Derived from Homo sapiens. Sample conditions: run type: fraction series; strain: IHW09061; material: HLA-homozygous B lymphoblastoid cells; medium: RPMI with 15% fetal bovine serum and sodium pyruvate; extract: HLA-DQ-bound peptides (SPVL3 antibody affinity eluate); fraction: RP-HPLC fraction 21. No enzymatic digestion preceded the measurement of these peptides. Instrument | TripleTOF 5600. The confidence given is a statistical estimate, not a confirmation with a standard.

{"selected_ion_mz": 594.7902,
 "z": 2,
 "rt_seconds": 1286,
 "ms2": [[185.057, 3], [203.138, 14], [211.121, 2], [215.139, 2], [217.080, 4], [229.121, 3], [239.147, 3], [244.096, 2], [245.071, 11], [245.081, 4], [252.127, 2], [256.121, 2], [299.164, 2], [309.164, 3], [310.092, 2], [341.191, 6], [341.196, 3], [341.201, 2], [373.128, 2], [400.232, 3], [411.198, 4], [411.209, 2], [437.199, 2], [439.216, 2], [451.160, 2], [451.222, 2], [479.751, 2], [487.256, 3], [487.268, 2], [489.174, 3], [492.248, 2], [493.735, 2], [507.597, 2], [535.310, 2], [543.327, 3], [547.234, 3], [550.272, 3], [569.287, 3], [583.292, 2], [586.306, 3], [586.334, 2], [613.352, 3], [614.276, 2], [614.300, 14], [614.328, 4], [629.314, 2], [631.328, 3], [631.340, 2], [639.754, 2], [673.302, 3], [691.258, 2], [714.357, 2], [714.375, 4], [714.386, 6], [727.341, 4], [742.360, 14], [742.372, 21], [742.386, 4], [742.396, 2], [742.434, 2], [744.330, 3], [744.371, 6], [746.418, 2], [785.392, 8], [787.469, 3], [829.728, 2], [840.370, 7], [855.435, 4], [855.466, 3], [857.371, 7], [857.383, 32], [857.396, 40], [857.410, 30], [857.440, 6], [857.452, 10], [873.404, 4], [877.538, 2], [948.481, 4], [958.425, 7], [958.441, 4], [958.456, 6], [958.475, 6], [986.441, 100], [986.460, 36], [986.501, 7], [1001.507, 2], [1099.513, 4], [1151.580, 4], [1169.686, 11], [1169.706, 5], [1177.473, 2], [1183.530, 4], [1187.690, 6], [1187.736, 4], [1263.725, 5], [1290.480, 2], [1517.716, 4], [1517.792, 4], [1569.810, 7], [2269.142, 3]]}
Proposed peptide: [Acetyl]-AARSWQDELA
Probability: 99%
Could also be: -
Modified residues: acetylation on the N-terminus | Molecular formula: C51H77N15O18 | Theoretical neutral mass: 1187.5571 Da | Matched intensity: 41% | Bonds covered: 6 of 9 | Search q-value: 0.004 | Taxon: Homo sapiens | Neutral mass: 1187.566 Da | Order not fixed by the main ion series: A1-R3, S4-W5
Explained peaks: 203.138 y2; 341.191 b3; 614.300 b5; 742.360 b6; 857.396 b7; 986.441 b8; 1099.513 b9; 550.272 b9++; 744.330 y6-NH3; 986.460 y8-H2O; 411.198 b4-NH3; 840.370 b7-NH3; 586.306 a5; 714.357 a6; 958.441 a8; 373.128 QDE internal